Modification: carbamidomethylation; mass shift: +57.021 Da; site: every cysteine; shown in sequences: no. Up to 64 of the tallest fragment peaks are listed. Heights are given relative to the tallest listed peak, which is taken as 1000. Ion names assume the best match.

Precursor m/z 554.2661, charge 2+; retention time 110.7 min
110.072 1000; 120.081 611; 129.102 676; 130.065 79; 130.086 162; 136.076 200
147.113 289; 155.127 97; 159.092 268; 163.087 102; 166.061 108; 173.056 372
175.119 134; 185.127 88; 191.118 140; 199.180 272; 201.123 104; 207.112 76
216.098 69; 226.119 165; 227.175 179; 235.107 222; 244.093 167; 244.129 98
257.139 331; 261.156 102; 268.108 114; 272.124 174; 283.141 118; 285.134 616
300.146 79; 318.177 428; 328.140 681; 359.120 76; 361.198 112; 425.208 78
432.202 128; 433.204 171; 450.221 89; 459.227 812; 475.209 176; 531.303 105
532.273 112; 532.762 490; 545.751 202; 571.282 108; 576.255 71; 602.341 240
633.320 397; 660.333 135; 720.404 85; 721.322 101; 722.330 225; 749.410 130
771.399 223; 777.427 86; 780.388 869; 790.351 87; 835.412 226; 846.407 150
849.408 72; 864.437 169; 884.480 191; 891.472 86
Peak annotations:
147.113,y_1 +K
261.156,y_2 +N
318.177,y_3 +G
433.204,y_4 +D
532.273,y_5 +V
633.320,y_6 +T
780.388,y_7 +F
459.227,y_8^2+ +H
328.140,b_2 +[+43.0058]-FH
475.209,b_3 +F
576.255,b_4 +T
790.351,b_6 +VD
129.102,y_1-H2O
130.086,y_1-NH3
244.129,y_2-NH3
450.221,y_8-H2O^2+
163.087,a_1
300.146,a_2
545.751,prec-NH3^2+
173.056,DG internal
201.123,TV internal
257.139,HF-CO internal
272.124,VDG internal
285.134,HF internal
110.072,Imm-H
120.081,Imm-F
Proposed peptides:
  [+43.0058]-FHFTVDGNK, 99%
Modifications: carbamylation on the N-terminus
Formula: C50H70N14O15
Precursor error: +2.8 ppm
Intensity explained: 61%
Measured neutral mass: 1106.518 Da

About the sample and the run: Biological source: Homo sapiens. Experimental condition: material: cells; strain: 143B.TK- and its rho0 derivative (mixed); method: SILAC labelling, Q Exactive; silac mix: rho0 cells versus parental 143B.TK- cells. MS2 fragmentation method: HCD.